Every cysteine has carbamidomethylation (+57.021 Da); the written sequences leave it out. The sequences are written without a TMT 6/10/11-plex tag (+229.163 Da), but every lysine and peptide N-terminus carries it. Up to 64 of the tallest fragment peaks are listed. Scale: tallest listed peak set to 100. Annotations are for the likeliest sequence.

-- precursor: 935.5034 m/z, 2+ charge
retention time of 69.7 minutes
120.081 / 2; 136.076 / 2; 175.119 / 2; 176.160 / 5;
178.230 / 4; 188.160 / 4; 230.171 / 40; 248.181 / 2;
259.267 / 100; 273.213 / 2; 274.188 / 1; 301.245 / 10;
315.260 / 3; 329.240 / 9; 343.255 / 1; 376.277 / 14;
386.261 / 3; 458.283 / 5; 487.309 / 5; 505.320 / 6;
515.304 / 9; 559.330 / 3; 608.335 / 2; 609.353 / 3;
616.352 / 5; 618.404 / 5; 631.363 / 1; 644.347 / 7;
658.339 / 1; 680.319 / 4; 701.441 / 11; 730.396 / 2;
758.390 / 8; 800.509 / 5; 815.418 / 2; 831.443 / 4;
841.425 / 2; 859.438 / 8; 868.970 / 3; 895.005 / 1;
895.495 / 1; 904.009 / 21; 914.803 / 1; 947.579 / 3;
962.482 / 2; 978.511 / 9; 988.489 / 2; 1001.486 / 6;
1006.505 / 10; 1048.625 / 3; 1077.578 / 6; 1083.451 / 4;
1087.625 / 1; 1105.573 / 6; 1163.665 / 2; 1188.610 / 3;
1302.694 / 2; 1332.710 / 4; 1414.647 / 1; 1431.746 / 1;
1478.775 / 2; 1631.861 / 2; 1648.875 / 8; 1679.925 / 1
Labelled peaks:
mz,ion
120.081,imm(F)
230.171,tag ion
301.245,a1
329.240,b1
376.277,y1
386.261,b2
487.309,a3
505.320,y2
515.304,b3
616.352,a4
618.404,y3
644.347,b4
701.441,y4-CH4SO
730.396,a5
758.390,b5
800.509,y5-CH4SO
831.443,a6
841.425,b6-H2O
859.438,b6
947.579,y6-CH4SO
978.511,a7
988.489,b7-H2O
1006.505,b7
1048.625,y7-CH4SO
1077.578,a8
1105.573,b8
1188.610,b9-CH4SO
Suggested sequence: VGEENTFVM(ox)LEK [99%]
Theoretical neutral mass: 1868.9959 Da
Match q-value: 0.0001
Order not shown by the fragments: none

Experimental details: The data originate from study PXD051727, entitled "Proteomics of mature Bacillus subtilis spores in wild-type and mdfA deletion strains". Sample from Bacillus subtilis PY79. Sample conditions: strain: PY79; material: mature spores; extract: high pH reversed-phase peptide fraction; fraction: 3. Protease for the digest: trypsin. Which instrument? Orbitrap Fusion.